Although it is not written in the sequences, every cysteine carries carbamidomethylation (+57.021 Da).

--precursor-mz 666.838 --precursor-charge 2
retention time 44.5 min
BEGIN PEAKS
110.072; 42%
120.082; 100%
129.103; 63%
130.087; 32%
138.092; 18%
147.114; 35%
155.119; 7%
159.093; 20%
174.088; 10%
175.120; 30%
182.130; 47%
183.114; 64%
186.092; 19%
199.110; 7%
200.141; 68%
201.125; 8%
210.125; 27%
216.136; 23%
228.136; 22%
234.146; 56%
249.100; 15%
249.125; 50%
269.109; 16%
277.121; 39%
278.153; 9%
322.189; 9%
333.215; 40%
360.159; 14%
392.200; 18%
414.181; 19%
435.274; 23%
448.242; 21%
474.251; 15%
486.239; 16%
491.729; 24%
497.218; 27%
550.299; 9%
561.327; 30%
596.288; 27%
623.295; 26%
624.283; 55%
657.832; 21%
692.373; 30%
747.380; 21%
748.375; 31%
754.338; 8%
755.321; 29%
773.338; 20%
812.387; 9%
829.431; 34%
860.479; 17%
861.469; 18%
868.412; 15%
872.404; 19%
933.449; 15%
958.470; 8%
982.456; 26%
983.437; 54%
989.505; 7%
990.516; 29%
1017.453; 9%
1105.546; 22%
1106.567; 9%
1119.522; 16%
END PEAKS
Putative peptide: QVFEHMLDVSK (99%)
PTMs: none; Formula: C59H93N15O18S; Theoretical neutral mass: 1331.6544 Da; Bond coverage: 9 of 10
Fragment matches:
147.114 → y1
234.146 → y2
333.215 → y3
448.242 → y4
561.327 → y5
692.373 → y6
829.431 → y7
958.470 → y8
1105.546 → y9
228.136 → b2
129.103 → y1-H2O
130.087 → y1-NH3
216.136 → y2-H2O
210.125 → b2-H2O
486.239 → b4-H2O
623.295 → b5-H2O
624.283 → b5-NH3
754.338 → b6-H2O
755.321 → b6-NH3
868.412 → b7-NH3
982.456 → b8-H2O
983.437 → b8-NH3
491.729 → b8-H2O²⁺
200.141 → a2
657.832 → p-H2O²⁺
249.125 → internal FE-CO
269.109 → internal HM
277.121 → internal FE
360.159 → internal MLD
414.181 → internal FEH
497.218 → internal HMLD
110.072 → immonium H
120.082 → immonium F

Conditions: The sample is from Homo sapiens. Dissociation method: HCD.